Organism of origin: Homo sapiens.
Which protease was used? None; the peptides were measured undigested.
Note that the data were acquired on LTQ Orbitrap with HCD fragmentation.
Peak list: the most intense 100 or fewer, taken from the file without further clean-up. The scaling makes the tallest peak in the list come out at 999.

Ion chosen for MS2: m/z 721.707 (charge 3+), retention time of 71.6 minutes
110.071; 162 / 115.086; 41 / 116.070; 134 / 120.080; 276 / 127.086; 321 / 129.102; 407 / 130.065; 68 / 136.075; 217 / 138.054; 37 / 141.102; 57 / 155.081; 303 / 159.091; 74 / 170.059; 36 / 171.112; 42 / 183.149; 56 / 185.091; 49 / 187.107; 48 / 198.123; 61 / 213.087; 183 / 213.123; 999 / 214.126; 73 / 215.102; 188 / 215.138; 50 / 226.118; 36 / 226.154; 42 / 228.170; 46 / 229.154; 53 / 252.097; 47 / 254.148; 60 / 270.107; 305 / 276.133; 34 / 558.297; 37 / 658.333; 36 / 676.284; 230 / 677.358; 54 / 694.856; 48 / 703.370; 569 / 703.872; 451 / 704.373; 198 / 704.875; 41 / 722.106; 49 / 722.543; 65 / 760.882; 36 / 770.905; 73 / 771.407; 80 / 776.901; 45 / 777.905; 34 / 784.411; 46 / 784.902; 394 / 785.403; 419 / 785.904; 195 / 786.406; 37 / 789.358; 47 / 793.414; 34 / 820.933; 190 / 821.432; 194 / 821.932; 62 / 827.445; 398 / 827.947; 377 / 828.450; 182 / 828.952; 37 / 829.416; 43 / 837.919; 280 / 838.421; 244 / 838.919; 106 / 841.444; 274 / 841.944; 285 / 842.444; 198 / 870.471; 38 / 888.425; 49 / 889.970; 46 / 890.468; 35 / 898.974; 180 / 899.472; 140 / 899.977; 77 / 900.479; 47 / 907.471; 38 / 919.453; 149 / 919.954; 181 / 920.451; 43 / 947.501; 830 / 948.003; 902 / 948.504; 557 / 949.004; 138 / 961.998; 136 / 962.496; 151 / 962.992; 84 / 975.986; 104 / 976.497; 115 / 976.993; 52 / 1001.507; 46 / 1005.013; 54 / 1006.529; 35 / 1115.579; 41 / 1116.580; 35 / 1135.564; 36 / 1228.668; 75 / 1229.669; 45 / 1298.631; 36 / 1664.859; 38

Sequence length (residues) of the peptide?
It has 19 residues.

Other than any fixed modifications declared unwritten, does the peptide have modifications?
No, none to report.

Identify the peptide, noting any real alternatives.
{"GPDPGVPAYRFVRFDYIPP": 0.98}

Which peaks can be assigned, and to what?
- 116.070: y(1)
- 213.123: y(2)
- 907.471: y(7)
- 1006.529: y(8)
- 820.933: y(13)(2+)
- 870.471: y(14)(2+)
- 898.974: y(15)(2+)
- 947.501: y(16)(2+)
- 1005.013: y(17)(2+)
- 155.081: b(2)
- 270.107: b(3)
- 837.919: b(15)(2+)
- 919.453: b(16)(2+)
- 975.986: b(17)(2+)
- 889.970: y(15)-H2O(2+)
- 252.097: b(3)-H2O
- 771.407: b(14)-H2O(2+)
- 127.086: a(2)
- 185.091: internal-PD-CO
- 213.087: internal-PD
- 254.148: internal-PGV
- 120.080: F immonium
- 136.075: Y immonium
- 214.126: y(2) isotope
- 821.432: y(13)(2+) isotope
- 821.932: y(13)(2+) 2nd isotope
- 838.421: b(15)(2+) isotope
- 838.919: b(15)(2+) 2nd isotope
- 890.468: y(15)-H2O(2+) isotope
- 899.472: y(15)(2+) isotope
- 899.977: y(15)(2+) 2nd isotope
- 900.479: y(15)(2+) 3rd isotope
- 919.954: b(16)(2+) isotope
- 920.451: b(16)(2+) 2nd isotope
- 948.003: y(16)(2+) isotope
- 948.504: y(16)(2+) 2nd isotope
- 949.004: y(16)(2+) 3rd isotope

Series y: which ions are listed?
y1, y2, y7, y8, y13, y14, y15, y16 and y17.

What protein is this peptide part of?
Thrombospondin-2 (THBS2, P35442), residues 47 to 65.

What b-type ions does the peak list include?
b2, b3, b15, b16 and b17.